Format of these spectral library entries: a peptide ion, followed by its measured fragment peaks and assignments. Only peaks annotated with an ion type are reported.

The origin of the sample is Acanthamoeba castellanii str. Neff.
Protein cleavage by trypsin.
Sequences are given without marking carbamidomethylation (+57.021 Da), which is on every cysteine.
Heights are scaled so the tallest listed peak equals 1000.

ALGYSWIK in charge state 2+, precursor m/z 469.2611
-----
129.102  43 y1-H2O;
130.087  28 y1-NH3;
136.076  51 Imm-Y;
143.118  10 int LG-CO;
147.113  61 y1;
157.134  824 a2;
159.092  132 Imm-W;
171.113  14 int LG;
185.129  192 b2;
193.097  28 int GY-CO;
221.092  19 int GY;
242.150  25 b3;
242.186  13 y2-H2O;
246.124  21 int SW-CO;
256.108  13 int SW-H2O;
260.197  99 y2;
272.175  30 int WI-CO;
274.118  62 int SW;
300.171  10 int WI;
308.124  57 int GYS;
387.203  17 b4-H2O;
446.277  73 y3;
494.203  64 int GYSW;
533.309  129 y4;
696.371  93 y5;
735.383  16 y6-H2O;
753.393  1000 y6;
866.482  62 y7
-----
Probability: 99%

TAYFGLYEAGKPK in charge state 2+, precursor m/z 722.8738
-----
120.081  413 Imm-F;
129.102  665 y1-H2O;
130.087  91 y1-NH3;
136.076  1000 Imm-Y;
145.098  208 a2;
147.113  176 y1;
173.092  265 b2;
244.165  246 y2;
336.156  197 b3;
792.434  233 y7;
905.505  73 y8;
962.536  478 y9;
998.481  69 b9-H2O;
1109.607  574 y10;
1272.662  420 y11
-----
Probability: 90%

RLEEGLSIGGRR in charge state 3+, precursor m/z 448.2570
-----
175.119  38 y1;
323.193  11 y6^2+;
428.236  34 y4-NH3;
442.254  12 precursor-H2O^3+;
445.265  25 y4;
584.828  11 b11^2+;
585.300  44 b5;
628.357  14 y6-NH3;
681.357  52 b6-NH3;
698.382  20 b6;
767.400  11 b7-H2O;
785.414  35 b7;
815.487  18 y8;
944.527  11 y9;
1055.551  16 y10-H2O;
1073.569  19 y10;
1186.654  75 y11;
1342.755  1000 precursor
-----
Probability: 99%

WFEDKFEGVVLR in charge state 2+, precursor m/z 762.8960
-----
120.081  68 Imm-F;
159.092  202 Imm-W;
175.119  143 y1;
244.132  34 int DK;
288.204  40 y2;
306.160  318 a2;
334.155  147 b2;
387.272  65 y3;
463.199  56 b3;
520.239  25 int FEDK;
543.362  260 y5;
578.224  40 b4;
672.404  300 y6;
706.323  23 b5;
753.893  37 precursor-H2O^2+;
819.473  689 y7;
853.384  34 b6;
1062.595  385 y9;
1173.632  191 y10-H2O;
1174.613  27 y10-NH3;
1191.636  770 y10;
1338.709  614 y11;
1524.781  1000 precursor
-----
Probability: 99%

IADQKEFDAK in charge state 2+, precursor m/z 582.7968
-----
101.072  97 Imm-Q;
102.055  63 Imm-E;
129.102  573 y1-H2O;
130.086  159 y1-NH3;
147.113  341 y1;
157.134  296 a2;
185.129  250 b2;
200.140  89 y2-H2O;
201.124  86 y2-NH3;
218.150  831 y2;
240.135  75 int KE-H2O;
244.094  72 int DQ;
258.146  42 int KE;
300.156  95 b3;
315.130  59 int ADQ;
333.178  52 y3;
424.221  100 y7-H2O^2+;
480.247  136 y4;
501.228  69 b9-NH3^2+;
520.240  86 int KEFD;
591.276  105 y5-H2O;
609.289  259 y5;
685.350  106 b6;
737.384  260 y6;
832.415  29 b7;
847.427  48 y7-H2O;
848.416  418 y7-NH3;
865.440  352 y7;
947.452  262 b8;
963.435  38 y8-NH3;
980.468  841 y8;
1051.504  1000 y9;
1164.590  757 precursor
-----
Probability: 99%

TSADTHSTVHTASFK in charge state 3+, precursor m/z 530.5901
-----
110.072  614 Imm-H;
120.081  105 Imm-F;
129.103  355 y1-H2O;
130.087  259 y1-NH3;
131.082  74 int SA-CO;
147.113  260 y1;
159.077  99 int SA;
161.092  732 a2;
171.077  236 b2-H2O;
189.087  413 b2;
239.114  164 int TH;
242.114  169 b3-H2O;
294.182  150 y2;
345.683  143 y6^2+;
381.215  178 y3;
397.185  80 int HTAS;
425.180  58 int ADTH;
452.251  162 y4;
467.900  95 y13^3+;
510.239  78 b10-H2O^2+;
524.587  57 precursor-H2O^3+;
553.300  361 y5;
648.798  59 b13^2+;
672.345  88 y6-H2O;
690.360  343 y6;
692.343  141 y13-H2O^2+;
692.835  145 y13-NH3^2+;
789.430  128 y7;
890.468  279 y8;
959.489  90 y9-H2O;
977.508  787 y9;
1037.469  175 b10;
1096.554  228 y10-H2O;
1197.610  198 y11-H2O;
1215.620  369 y11;
1278.577  141 b13-H2O;
1312.626  189 y12-H2O;
1330.636  494 y12;
1383.671  112 y13-H2O;
1401.677  1000 y13;
1470.693  329 y14-H2O;
1488.707  910 y14
-----
Probability: 99%